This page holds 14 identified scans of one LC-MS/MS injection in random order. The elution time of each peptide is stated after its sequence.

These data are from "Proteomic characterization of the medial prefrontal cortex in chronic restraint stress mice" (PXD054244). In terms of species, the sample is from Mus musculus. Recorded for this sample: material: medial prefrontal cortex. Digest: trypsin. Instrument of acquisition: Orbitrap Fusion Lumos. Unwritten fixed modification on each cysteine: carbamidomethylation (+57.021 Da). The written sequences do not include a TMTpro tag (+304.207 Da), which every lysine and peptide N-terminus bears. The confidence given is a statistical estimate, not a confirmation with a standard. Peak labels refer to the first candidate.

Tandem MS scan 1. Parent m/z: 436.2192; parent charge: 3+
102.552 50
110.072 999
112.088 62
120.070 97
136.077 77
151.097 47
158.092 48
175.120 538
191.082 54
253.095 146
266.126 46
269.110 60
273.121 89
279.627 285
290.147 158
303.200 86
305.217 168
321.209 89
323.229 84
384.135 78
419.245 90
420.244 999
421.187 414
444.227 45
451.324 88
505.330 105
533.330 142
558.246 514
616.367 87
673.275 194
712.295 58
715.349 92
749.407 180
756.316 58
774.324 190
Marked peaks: immonium H (110.072); immonium R-NH3 (112.088); y1-NH3 (158.092); y1 (175.120); internal DH (253.095); internal HM (269.110); y2-NH3 (273.121); y4²⁺ (279.627); y2 (290.147); cleaved tag (305.217); internal DHM (384.135); b1 (420.244); y3 (421.187); a2 (505.330); b2 (533.330); y4 (558.246); b3-H2O (616.367); y5 (673.275); b4 (749.407); y6-H2O (756.316); y6 (774.324)
Sequence: DITDHMDR [high]
Eluted at 23.1 min

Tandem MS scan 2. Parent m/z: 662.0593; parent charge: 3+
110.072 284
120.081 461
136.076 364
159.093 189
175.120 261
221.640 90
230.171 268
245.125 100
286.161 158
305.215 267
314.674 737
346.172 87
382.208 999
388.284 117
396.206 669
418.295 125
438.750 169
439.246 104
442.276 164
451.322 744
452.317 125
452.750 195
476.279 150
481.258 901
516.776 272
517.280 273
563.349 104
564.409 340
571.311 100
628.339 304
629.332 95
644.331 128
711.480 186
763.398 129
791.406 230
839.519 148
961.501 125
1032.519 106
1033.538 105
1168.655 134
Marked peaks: immonium H (110.072); immonium F (120.081); immonium Y (136.076); b1²⁺ (221.640); b2²⁺ (286.161); cleaved tag (305.215); b3²⁺ (314.674); b4²⁺ (396.206); b1 (442.276); y1 (451.322); b5²⁺ (452.750); b6²⁺ (481.258); b7²⁺ (516.776); b7²⁺ iso1 (517.280); y2 (564.409); b2 (571.311); b3 (628.339); y3 (711.480); b4 (791.406); y5 (839.519); b6 (961.501)
Sequence: HEGYLGAIGAFLK [high]
Eluted at 50.7 min

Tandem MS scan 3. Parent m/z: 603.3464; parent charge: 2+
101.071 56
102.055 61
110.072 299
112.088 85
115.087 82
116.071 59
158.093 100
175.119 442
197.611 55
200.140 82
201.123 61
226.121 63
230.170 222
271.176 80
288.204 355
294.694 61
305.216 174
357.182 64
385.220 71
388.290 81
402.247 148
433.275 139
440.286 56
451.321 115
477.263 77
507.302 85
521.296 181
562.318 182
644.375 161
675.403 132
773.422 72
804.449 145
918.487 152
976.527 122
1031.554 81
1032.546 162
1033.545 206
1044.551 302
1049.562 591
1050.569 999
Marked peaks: immonium Q (101.071); immonium E (102.055); immonium R-NH3 (112.088); y1-NH3 (158.093); y1 (175.119); y2-NH3 (271.176); y2 (288.204); cleaved tag (305.216); y3-NH3 (385.220); y3 (402.247); b1 (433.275); b2 (562.318); y5 (644.375); b3 (675.403); y6 (773.422); b4 (804.449); b5 (918.487)
Sequence: QELENIR [high]
Eluted at 27.9 min

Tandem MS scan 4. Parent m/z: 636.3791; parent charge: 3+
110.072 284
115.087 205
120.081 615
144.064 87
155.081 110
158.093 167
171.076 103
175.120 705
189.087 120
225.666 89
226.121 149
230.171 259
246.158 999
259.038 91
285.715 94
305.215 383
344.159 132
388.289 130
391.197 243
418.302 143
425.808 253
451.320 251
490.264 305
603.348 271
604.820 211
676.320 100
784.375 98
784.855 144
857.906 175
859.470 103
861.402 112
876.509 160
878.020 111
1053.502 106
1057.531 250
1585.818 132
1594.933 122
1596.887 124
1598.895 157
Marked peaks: y1-NH3 (158.093); y1 (175.120); y2 (246.158); cleaved tag (305.215); y3-NH3 (344.159); b1 (418.302); b2²⁺ (425.808); y6 (676.320); y8 (861.402); y10 (1057.531)
Sequence: LKPVANSVEDAR [high]
Eluted at 29.0 min

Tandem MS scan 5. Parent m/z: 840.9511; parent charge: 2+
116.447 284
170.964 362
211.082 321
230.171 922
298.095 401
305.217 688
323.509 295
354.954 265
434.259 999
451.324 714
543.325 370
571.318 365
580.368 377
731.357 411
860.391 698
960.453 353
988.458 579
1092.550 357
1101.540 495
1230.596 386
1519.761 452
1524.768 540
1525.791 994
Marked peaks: cleaved tag (305.217); b1 (434.259); y1 (451.324); a2 (543.325); b2 (571.318); y2 (580.368); b3 (731.357); b4 (860.391); b5 (988.458); y6-H2O (1092.550); b6 (1101.540); b7 (1230.596)
Sequence: EHCEQLEK [high]
Eluted at 22.0 min

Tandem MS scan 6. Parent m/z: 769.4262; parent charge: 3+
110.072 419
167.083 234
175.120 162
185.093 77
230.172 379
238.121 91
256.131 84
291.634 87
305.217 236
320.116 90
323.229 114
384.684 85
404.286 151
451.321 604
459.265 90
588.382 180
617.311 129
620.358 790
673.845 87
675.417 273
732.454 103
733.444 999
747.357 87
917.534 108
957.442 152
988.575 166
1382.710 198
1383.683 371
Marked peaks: immonium H (110.072); internal PS-H2O (167.083); internal PS (185.093); internal PSA-H2O (238.121); internal PSA (256.131); cleaved tag (305.217); b1 (404.286); y1 (451.321); y2 (588.382); b3 (620.358); y3 (675.417); b4 (733.444); b6 (917.534); b7 (988.575)
Sequence: VTDLPSAVTADQESHK [high]
Eluted at 33.6 min

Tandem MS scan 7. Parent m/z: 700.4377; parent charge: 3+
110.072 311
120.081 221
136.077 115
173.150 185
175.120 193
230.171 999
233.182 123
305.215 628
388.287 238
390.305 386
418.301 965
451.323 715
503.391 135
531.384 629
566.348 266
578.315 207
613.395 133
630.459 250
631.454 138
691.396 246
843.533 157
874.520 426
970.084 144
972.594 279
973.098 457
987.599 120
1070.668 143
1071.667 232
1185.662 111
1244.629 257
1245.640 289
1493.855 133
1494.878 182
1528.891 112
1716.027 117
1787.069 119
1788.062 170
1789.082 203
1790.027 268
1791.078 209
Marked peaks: cleaved tag (305.215); a1 (390.305); b1 (418.301); y1 (451.323); a2 (503.391); b2 (531.384); y2 (566.348); y5²⁺ (613.395); b3 (630.459); b5 (874.520); b6 (987.599)
Sequence: LLVEDLNKDK [high]
Eluted at 40.5 min

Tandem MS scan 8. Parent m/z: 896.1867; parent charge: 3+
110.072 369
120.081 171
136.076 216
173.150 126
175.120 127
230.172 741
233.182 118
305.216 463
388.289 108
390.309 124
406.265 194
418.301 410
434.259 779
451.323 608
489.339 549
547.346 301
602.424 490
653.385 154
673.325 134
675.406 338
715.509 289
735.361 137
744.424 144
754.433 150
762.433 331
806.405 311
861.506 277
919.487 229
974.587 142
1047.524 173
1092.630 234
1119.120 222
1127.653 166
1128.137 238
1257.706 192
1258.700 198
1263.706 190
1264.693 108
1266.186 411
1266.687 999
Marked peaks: immonium Y (136.076); cleaved tag (305.216); a1 (406.265); b1 (434.259); y1 (451.323); b2 (547.346); y3 (653.385); b3 (675.406); b4-H2O (744.424); y4 (754.433); b4 (762.433); b5 (861.506); b6 (974.587); y7 (1092.630)
Sequence: ELQSVLSTYLRPLQTSDK [high]
Eluted at 56.0 min

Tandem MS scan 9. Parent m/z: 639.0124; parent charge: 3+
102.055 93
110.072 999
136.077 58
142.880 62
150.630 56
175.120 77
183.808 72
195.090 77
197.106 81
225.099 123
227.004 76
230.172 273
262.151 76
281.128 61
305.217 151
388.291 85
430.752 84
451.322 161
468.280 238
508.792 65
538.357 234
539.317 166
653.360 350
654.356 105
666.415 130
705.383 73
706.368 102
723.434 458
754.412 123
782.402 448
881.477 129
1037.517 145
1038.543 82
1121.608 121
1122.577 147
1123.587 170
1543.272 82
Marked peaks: immonium E (102.055); immonium H (110.072); immonium Y (136.077); internal HG (195.090); internal SH-CO (197.106); internal SH (225.099); cleaved tag (305.217); y6²⁺ (430.752); y1 (451.322); b1 (468.280); y2 (538.357); b2 (539.317); b3 (653.360); y4 (666.415); y5 (723.434); a4 (754.412); b4 (782.402); b5 (881.477); b7-H2O (1037.517)
Sequence: YANEVSSHGGASK [high]
Eluted at 22.6 min

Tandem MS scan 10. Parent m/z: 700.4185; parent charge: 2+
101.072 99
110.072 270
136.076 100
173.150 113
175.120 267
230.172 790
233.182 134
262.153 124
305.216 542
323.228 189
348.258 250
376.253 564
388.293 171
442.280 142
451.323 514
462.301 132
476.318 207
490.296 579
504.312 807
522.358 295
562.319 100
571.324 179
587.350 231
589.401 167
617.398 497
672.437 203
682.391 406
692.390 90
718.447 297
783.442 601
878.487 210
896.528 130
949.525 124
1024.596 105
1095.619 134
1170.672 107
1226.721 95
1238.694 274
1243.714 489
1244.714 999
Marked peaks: immonium Q (101.072); cleaved tag (305.216); a1 (348.258); b1 (376.253); y1 (451.323); a2 (476.318); b2 (504.312); y2 (522.358); a3 (589.401); b3 (617.398); y3 (682.391); b4 (718.447); y4 (783.442); b5 (878.487); y5 (896.528); b6 (949.525); y6 (1024.596)
Sequence: AQITCAK [high]
Eluted at 25.4 min

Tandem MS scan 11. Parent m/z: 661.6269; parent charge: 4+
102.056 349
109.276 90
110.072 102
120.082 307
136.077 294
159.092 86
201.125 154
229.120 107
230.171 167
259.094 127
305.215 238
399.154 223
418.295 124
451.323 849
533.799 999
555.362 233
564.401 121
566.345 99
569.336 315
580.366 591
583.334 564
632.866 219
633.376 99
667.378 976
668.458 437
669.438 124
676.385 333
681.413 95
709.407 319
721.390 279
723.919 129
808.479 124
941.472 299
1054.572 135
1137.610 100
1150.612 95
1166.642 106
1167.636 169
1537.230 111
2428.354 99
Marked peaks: immonium E (102.056); immonium H (110.072); internal SI (201.125); internal EV (229.120); internal EE (259.094); cleaved tag (305.215); internal PADD (399.154); y1 (451.323); b7²⁺ (533.799); b2 (555.362); y2 (580.366); b8²⁺ (583.334); b9²⁺ (632.866); b10-H2O²⁺ (667.378); b10²⁺ (676.385); y3 (709.407); b11-H2O²⁺ (723.919); y4 (808.479)
Sequence: LHLPADDVVSIIEEVEEK [high]
Eluted at 58.9 min

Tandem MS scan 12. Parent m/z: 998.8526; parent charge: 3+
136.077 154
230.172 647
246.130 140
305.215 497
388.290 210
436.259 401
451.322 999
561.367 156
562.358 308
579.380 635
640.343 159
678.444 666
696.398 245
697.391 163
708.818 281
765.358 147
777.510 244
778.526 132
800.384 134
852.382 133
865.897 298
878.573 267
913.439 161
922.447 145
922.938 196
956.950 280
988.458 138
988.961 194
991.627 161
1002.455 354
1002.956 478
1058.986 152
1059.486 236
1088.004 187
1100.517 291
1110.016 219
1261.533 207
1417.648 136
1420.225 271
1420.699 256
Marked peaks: cleaved tag (305.215); b1 (436.259); y1 (451.322); y2-H2O (561.367); y2-NH3 (562.358); y2 (579.380); b3 (640.343); y3 (678.444); b9²⁺ (708.818); b10²⁺ (765.358); y4 (777.510); b4 (800.384); b12²⁺ (865.897); y5 (878.573); b13-H2O²⁺ (913.439); b13²⁺ (922.447); b14²⁺ (1002.455); b14²⁺ iso1 (1002.956); b15²⁺ (1058.986); b15²⁺ iso1 (1059.486); b16-H2O²⁺ (1100.517)
Sequence: MGFCTDREDINSLCLTVVQK [high]
Eluted at 46.1 min

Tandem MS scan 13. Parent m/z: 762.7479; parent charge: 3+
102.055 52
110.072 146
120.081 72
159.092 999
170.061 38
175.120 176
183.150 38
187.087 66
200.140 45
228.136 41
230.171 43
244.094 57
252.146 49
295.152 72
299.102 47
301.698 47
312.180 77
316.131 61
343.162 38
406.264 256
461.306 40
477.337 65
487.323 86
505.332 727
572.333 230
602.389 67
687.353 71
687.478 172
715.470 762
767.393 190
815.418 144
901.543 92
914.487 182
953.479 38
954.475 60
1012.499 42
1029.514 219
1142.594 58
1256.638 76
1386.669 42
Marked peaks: immonium E (102.055); immonium H (110.072); immonium F (120.081); immonium W (159.092); y1 (175.120); internal NI-CO (200.140); internal NI (228.136); internal EN (244.094); y2-NH3 (295.152); y2 (312.180); internal WE (316.131); internal NID (343.162); b1 (406.264); a2 (477.337); b2-H2O (487.323); b2 (505.332); y4 (572.333); b3 (602.389); y5 (687.353); a4 (687.478); b4 (715.470); y6 (815.418); b5 (901.543); y7 (914.487); y8 (1029.514); y9 (1142.594); y10 (1256.638)
Sequence: TVPLWENIDVQDFIHR [high]
Eluted at 55.5 min

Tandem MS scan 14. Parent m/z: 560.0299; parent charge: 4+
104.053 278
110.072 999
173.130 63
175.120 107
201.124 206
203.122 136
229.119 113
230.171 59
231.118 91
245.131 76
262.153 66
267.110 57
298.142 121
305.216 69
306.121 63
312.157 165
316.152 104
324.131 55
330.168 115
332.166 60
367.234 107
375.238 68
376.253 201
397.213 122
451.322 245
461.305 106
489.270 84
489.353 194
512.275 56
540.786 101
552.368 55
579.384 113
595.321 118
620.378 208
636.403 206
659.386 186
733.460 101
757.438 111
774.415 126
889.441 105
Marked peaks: immonium M (104.053); immonium H (110.072); internal LS-CO (173.130); y1 (175.120); internal LS (201.124); internal IM (245.131); y2 (262.153); internal HE (267.110); cleaved tag (305.216); internal HEG-H2O (306.121); internal HEG (324.131); y3 (375.238); b1 (376.253); b6²⁺ (512.275); b7²⁺ (540.786); b3 (620.378); y6 (659.386); b4 (757.438); y7 (774.415); y8 (889.441)
Sequence: AIMHHEGHMDDGLNLSR [high]
Eluted at 25.8 min